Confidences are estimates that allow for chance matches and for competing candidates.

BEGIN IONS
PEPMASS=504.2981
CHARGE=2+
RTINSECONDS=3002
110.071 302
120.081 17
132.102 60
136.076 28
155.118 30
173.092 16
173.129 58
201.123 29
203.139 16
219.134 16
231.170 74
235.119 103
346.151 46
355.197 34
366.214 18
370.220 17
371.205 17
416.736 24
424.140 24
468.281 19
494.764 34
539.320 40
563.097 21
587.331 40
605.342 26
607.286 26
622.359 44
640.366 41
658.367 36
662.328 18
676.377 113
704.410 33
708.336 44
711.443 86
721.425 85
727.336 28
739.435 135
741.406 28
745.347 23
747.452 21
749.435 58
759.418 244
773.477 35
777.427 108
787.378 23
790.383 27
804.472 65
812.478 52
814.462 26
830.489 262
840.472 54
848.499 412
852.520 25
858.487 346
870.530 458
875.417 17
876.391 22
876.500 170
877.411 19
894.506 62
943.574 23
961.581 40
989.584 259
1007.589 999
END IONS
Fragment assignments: 110.07 (imm. H) | 132.10 (y_1) | 231.17 (y_2) | 235.12 (b_2) | 346.15 (b_3-H2O) | 355.20 (PEK internal) | 468.28 (PEKL internal) | 539.32 (PEKLA internal) | 587.33 (b_5-H2O) | 605.34 (b_5) | 640.37 (PEKLAT internal) | 658.37 (b_6-H2O) | 676.38 (b_6) | 749.44 (a_7) | 759.42 (b_7-H2O) | 773.48 (y_7) | 777.43 (b_7) | 848.50 (a_8) | 852.52 (y_8-H2O) | 858.49 (b_8-H2O) | 870.53 (y_8) | 876.50 (b_8) | 1007.59 (parent)
Likeliest peptide: HPEKLATVL, 99%
Modifications: none; Molecular formula: C46H78N12O13; Theoretical neutral mass: 1006.5811 Da; Precursor error: +0.5 ppm; Backbone bonds with an ion: 6 of 8; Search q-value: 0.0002; Protein match: DDB1- and CUL4-associated factor 13 (DCAF13, Q9NV06); Position in protein: 75-83; Observed mass: 1006.582 Da; Residues the ladder does not order: E3-L5

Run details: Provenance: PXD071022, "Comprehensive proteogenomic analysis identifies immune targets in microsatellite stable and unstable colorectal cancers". Organism(s): Homo sapiens. Sample details: material: primary tumor tissue (large intestine); clinical group: colorectal adenocarcinoma; extract: HLA class I peptides (W6/32 immunoprecipitation). Digestion: none; peptides measured without protease treatment. Mass spectrometer used: Orbitrap Ascend.